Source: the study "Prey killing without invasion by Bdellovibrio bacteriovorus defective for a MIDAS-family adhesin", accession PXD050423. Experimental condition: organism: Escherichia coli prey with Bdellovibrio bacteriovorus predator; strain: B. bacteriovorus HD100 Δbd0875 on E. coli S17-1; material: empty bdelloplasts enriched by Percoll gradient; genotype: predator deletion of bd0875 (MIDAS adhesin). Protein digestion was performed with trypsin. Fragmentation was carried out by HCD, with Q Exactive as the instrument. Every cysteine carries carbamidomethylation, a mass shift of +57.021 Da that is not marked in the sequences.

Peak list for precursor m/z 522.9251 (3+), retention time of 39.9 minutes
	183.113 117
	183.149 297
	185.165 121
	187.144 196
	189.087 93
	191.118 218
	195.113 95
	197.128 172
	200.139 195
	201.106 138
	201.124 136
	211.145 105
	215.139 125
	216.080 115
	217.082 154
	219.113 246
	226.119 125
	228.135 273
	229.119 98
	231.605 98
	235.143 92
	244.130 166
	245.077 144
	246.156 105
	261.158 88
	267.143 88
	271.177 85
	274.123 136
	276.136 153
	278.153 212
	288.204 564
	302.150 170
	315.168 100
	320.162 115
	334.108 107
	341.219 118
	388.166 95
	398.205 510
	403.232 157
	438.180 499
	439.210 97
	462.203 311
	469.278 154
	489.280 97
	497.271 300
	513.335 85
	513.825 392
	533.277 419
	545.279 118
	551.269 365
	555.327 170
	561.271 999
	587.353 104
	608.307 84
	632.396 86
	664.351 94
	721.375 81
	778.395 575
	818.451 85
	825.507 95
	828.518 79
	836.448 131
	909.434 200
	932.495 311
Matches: {"KDAM(ox)VPMGGLLCMK": "confident, 99%"}
Calculated monoisotopic mass: 1565.7438 Da | Precursor error: +6.2 ppm | Cleavages seen: 11 of 13 | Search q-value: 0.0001 | Neutral mass: 1565.753 Da | Order not shown by the fragments: K1-D2, M13-K14
Peaks accounted for: 561.271 is b_5; 778.395 is y_7; 398.205 is b_4-CH4SO; 438.180 is y_3; 533.277 is a_5; 551.269 is y_4; 462.203 is b_4; 497.271 is b_5-CH4SO; 228.135 is GGL internal; 278.153 is y_2; 909.434 is y_8; 244.130 is b_2; 276.136 is y_4(2+); 226.119 is b_2-H2O; 341.219 is GGLL internal; 334.108 is DAM(ox) internal; 315.168 is b_3; 231.605 is b_4(2+); 664.351 is y_5; 721.375 is y_6